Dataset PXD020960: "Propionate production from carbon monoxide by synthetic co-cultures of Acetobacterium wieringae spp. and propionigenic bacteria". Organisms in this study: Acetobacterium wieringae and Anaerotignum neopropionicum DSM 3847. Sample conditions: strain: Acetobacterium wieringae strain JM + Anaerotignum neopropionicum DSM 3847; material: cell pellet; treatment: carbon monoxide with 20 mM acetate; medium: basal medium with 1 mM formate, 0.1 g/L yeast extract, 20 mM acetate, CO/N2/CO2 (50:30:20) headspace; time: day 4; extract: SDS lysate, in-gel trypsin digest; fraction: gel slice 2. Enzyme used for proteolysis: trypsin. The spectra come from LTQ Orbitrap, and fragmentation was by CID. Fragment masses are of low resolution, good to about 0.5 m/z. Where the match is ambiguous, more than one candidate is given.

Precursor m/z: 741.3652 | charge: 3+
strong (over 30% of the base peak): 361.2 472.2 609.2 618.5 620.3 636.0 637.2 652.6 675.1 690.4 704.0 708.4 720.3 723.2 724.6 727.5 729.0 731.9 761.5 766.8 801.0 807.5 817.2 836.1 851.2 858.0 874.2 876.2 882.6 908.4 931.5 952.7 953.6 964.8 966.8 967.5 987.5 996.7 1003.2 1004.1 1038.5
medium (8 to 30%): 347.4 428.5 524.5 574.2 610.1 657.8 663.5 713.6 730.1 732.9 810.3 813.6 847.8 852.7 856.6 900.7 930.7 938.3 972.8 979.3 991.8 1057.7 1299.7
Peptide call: DGVTVDETGIAANATSMLESLK, probability 90%
Formula: C92H156N24O37S
Calculated monoisotopic mass: 2221.0784 Da
Intensity explained: 29%
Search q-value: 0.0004
Neutral mass: 2221.074 Da
Residues whose order the peaks leave open: D1-V5, D6-G9, A11-N13, M17-E19, S20-L21
Matched peaks:
y3	347.4
b5	472.2
y11-NH3²⁺ or y11-H2O²⁺	574.2
y12²⁺	618.5
b14²⁺	657.8
y13²⁺	675.1
b15²⁺	708.4
y6	720.3
y7	807.5
b8 or b17²⁺	817.2
b18²⁺ or b9	874.2
y17²⁺	876.2
y8	908.4
b19²⁺	938.3
b20-H2O²⁺	972.8
y9	979.3
b10	987.5
b21²⁺	1038.5